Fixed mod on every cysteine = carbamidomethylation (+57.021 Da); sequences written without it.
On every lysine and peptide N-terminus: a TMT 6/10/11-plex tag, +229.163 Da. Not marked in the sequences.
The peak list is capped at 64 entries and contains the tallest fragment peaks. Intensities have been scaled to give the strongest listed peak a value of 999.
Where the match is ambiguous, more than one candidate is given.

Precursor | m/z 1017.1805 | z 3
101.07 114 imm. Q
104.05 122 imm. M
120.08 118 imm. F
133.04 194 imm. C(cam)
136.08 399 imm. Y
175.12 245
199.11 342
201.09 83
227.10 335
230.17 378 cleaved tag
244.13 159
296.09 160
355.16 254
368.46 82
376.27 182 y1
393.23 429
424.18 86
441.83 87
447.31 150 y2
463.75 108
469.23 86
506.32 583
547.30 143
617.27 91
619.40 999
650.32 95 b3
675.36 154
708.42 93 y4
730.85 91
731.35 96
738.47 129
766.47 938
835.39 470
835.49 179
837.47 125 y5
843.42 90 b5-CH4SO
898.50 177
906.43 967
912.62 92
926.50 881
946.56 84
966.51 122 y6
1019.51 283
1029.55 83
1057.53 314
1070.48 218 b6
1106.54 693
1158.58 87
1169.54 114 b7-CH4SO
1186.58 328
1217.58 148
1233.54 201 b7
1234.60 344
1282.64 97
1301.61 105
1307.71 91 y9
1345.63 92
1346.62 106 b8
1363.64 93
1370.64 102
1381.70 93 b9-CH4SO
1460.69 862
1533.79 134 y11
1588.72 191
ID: M[Oxidation]LCEQYYLVAPELEVEEFNAK [very likely]
PTMs: oxidation on M1
Molecular formula: C132[13C]8H215N27[15N]2O42S2
Calculated mass: 3048.5230 Da
Error: -1.1 ppm
Backbone bonds with an ion: 11 of 20
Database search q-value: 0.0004
Protein: Protein-serine/threonine kinase (PDK3, A0ABI7YB08)
Stretches of unproven order: M1-C3, E4-Y6, V9-A10, P11-E12, L13-V15, F18-N19

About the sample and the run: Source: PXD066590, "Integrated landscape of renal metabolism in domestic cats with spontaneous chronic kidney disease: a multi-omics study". Organism: Felis catus. Experimental condition: material: kidney cortex. The protease used was trypsin. Run on Orbitrap Fusion Lumos.